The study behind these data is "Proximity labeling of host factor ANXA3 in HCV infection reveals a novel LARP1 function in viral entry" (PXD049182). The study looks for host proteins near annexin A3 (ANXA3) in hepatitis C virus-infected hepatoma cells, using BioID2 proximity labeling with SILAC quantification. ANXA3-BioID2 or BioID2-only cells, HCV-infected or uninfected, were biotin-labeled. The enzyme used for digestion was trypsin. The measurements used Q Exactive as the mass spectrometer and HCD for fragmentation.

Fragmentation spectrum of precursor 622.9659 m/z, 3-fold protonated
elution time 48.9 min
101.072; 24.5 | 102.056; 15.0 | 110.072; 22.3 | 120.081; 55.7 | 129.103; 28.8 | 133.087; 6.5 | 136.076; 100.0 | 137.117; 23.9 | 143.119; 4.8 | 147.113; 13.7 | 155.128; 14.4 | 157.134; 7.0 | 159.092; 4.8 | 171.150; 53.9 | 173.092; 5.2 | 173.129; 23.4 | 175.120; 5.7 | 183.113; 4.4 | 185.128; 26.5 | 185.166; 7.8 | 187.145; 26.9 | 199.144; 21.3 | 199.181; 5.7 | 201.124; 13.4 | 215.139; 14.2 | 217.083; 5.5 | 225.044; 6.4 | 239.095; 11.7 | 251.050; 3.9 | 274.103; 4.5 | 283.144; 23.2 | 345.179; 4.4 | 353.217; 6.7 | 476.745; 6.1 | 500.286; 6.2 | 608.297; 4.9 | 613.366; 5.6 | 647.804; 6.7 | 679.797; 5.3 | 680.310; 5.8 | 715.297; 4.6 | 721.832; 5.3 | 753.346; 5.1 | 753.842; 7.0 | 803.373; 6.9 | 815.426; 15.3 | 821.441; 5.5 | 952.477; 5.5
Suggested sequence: VVYFGDSM(ox)HSDIFPAR(+10)
Estimated confidence: confident
PTMs: oxidation on M8 and a heavy SILAC label on R16 | Precursor mass error: +6.0 ppm | Share of listed intensity explained: 50% | Cleavages seen: 9 of 15 | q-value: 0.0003 | From protein: 5'-nucleotidase domain-containing protein 1 (NT5DC1, Q5TFE4) | Location: 308-323 | Neutral mass: 1865.876 Da | Residues whose order the peaks leave open: G5-M8, S10-D11, P14-A15
Annotation: 185.128 (y1); 353.217 (y3); 500.286 (y4); 613.366 (y5); 815.426 (y7); 952.477 (y8); 476.745 (y8 2+); 679.797 (y12 2+); 753.346 (y13 2+); 199.144 (b2); 647.804 (y12-CH4SO 2+); 171.150 (a2); 110.072 (Imm-H); 120.081 (Imm-F); 136.076 (Imm-Y); 753.842 (y13 2+ M+1)